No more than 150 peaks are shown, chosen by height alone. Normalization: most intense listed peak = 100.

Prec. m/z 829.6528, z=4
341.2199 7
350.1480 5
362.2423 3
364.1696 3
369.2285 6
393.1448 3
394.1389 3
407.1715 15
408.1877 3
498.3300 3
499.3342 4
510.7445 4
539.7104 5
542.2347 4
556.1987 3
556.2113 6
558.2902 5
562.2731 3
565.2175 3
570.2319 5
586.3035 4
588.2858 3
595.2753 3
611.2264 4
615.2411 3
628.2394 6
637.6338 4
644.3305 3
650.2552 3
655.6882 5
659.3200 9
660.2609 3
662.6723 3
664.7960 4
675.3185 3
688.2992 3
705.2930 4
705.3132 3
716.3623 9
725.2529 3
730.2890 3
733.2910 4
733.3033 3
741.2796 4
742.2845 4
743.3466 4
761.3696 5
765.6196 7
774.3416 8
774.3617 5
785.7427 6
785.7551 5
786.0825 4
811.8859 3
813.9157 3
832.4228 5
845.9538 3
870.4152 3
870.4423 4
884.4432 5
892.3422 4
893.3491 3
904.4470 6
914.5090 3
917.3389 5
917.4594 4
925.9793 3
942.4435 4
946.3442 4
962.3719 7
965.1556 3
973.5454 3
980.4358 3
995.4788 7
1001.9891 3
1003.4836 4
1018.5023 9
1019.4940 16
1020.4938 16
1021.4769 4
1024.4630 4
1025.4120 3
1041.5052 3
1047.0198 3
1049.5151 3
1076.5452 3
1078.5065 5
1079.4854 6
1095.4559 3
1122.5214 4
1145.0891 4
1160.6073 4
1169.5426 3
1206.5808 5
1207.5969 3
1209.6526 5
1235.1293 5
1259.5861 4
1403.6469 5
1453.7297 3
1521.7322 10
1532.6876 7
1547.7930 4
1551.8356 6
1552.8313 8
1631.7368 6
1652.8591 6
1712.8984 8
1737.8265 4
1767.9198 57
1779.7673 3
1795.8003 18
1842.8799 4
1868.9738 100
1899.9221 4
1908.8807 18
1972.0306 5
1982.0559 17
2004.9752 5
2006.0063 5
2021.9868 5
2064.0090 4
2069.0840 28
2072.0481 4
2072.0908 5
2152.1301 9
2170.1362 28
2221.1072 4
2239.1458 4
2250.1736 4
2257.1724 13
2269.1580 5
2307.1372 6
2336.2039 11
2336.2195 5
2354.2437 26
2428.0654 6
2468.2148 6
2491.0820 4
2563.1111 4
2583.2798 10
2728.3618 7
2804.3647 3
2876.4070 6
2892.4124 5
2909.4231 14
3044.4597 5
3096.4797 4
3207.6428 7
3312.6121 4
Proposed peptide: GYWYYDNPSTSLTGGTWRPLLLDAC(+57.02)SPKP
Match confidence: very strong
Modifications: carbamidomethylation on C25; Molecular formula: C152H219N37O45S; Monoisotopic mass: 3314.5706 Da; Precursor error: +3.4 ppm; Share of listed intensity explained: 42%; Cleavages seen: 15 of 28; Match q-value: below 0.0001; Protein's organism: Chryseobacterium nematophagum; Precursor neutral mass: 3314.582 Da
Identified fragments: 341.2199: y3, 350.1480: internal YW, 407.1715: b3, 570.2319: b4, 588.2858: y5, 628.2394: internal WYYD, 659.3200: y6, 733.2910: b5, 774.3416: y7, 870.4152: y8-NH3, 925.9793: y17-H2O^2, 962.3719: b7, 1206.5808: b21-NH3^2, 1552.8313: y13, 1767.9198: y16, 1868.9738: y17, 1982.0559: y18, 2069.0840: y19, 2152.1301: y20-H2O, 2170.1362: y20, 2239.1458: y21-H2O, 2257.1724: y21, 2336.2039: y22-H2O, 2354.2437: y22, 2583.2798: y24, 2728.3618: y25-H2O, 2892.4124: y26-NH3, 2909.4231: y26

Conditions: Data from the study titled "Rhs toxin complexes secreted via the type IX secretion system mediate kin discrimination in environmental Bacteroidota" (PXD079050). The sample originates from Chryseobacterium nematophagum. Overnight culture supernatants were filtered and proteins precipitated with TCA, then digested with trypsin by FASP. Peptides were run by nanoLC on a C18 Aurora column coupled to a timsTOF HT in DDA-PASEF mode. Experimental condition: material: culture supernatant (secreted proteins); genotype: wild type; time: overnight culture; extract: TCA precipitation. Proteins were digested with trypsin. Acquired on timsTOF HT.